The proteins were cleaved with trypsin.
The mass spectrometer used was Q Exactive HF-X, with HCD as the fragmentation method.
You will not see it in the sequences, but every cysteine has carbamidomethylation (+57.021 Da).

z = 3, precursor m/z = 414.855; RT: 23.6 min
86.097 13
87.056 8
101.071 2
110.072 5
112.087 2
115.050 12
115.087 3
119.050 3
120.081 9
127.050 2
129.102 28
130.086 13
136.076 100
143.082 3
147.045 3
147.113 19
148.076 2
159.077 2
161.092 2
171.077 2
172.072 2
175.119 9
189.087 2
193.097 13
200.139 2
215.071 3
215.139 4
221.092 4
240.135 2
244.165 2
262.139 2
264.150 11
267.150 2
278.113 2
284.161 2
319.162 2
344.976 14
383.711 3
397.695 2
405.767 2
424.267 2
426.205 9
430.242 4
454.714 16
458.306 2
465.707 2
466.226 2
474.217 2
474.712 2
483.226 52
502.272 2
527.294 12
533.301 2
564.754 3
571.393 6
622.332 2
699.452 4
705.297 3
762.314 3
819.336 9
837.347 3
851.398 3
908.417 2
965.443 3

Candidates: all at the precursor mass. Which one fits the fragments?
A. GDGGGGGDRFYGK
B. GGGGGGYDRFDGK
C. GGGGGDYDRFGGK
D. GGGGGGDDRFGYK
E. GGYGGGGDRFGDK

Which one? E, GGYGGGGDRFGDK. In terms of matched b and y ions, the counts are 1 for A, 7 for B, 4 for C, 4 for D and 15 for E.

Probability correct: 99%
Ion assignments: 147.11 (y(1) +K), 262.14 (y(2) +D), 319.16 (y(3) +G), 466.23 (y(4) +F), 622.33 (y(5) +R), 397.70 (y(7)^2+ +GD), 851.40 (y(8) +G), 426.21 (y(8)^2+), 908.42 (y(9) +G), 454.71 (y(9)^2+), 965.44 (y(10) +G), 483.23 (y(10)^2+), 564.75 (y(11)^2+ +Y), 115.05 (b(2) +GG), 278.11 (b(3) +Y), 129.10 (y(1)-H2O), 130.09 (y(1)-NH3), 474.22 (y(10)-H2O^2+), 474.71 (y(10)-NH3^2+), 87.06 (a(2)), 172.07 (GGG internal), 193.10 (GY-CO internal), 221.09 (GY internal), 112.09 (immonium R-NH3), 120.08 (immonium F), 136.08 (immonium Y)